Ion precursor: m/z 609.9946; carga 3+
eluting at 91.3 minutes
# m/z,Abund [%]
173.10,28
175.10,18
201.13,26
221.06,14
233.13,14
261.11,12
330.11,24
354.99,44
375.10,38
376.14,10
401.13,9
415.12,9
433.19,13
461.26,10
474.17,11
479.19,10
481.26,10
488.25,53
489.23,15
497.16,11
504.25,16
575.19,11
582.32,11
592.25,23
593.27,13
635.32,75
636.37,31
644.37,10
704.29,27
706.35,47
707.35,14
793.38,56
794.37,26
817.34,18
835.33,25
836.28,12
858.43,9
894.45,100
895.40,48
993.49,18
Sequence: VTFLAGDMVTSAFLTVR
Est. probability: 99%
Chemical formula: C83H134N20O24S
Monoisotopic mass: 1826.9601 Da
Share of listed intensity explained: 78%
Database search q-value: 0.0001
Protein: Obscurin (OBSCN, Q5VST9)
Position in protein: 4412-4428
Species: Homo sapiens
Observed mass: 1826.962 Da
Ions assigned:
a2	173.10
y1	175.10
b2	201.13
b3-H2O	330.11
y3	375.10
y3 isotope	376.14
a4	433.19
b4	461.26
y4	488.25
y4 isotope	489.23
y9++	497.16
a5	504.25
y5	635.32
y5 isotope	636.37
b7	704.29
y6	706.35
y6 isotope	707.35
y7	793.38
y7 isotope	794.37
b8-H2O	817.34
b8	835.33
b8 isotope	836.28
y8	894.45
y8 isotope	895.40
y9	993.49

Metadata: The sample originates from Homo sapiens. The proteins were cleaved with trypsin. Fragmentation: HCD; instrument: Orbitrap Fusion Lumos. Fragment tolerance: 0.5 m/z.